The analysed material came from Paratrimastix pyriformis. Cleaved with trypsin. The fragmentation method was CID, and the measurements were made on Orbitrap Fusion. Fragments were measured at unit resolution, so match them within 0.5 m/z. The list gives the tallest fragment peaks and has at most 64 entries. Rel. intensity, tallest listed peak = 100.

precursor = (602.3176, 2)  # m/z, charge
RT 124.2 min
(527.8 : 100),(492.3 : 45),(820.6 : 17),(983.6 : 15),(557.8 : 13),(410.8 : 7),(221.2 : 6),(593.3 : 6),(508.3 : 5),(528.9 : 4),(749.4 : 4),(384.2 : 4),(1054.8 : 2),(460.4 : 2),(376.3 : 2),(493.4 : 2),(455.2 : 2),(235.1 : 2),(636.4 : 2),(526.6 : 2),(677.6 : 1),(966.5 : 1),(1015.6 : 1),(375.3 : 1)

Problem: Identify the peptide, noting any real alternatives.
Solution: (+229.16)-AATYIAYAM [0.99]

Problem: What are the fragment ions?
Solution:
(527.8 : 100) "none",(492.3 : 45) "none",(820.6 : 17) "b6",(983.6 : 15) "b7",(557.8 : 13) "none",(410.8 : 7) "none",(221.2 : 6) "y2",(593.3 : 6) "precursor-H2O^2",(508.3 : 5) "none",(528.9 : 4) "none",(749.4 : 4) "b5",(384.2 : 4) "y3",(1054.8 : 2) "b8",(460.4 : 2) "none",(376.3 : 2) "none",(493.4 : 2) "none",(455.2 : 2) "none",(235.1 : 2) "none",(636.4 : 2) "b4",(526.6 : 2) "none",(677.6 : 1) "none",(966.5 : 1) "none",(1015.6 : 1) "none",(375.3 : 1) "none"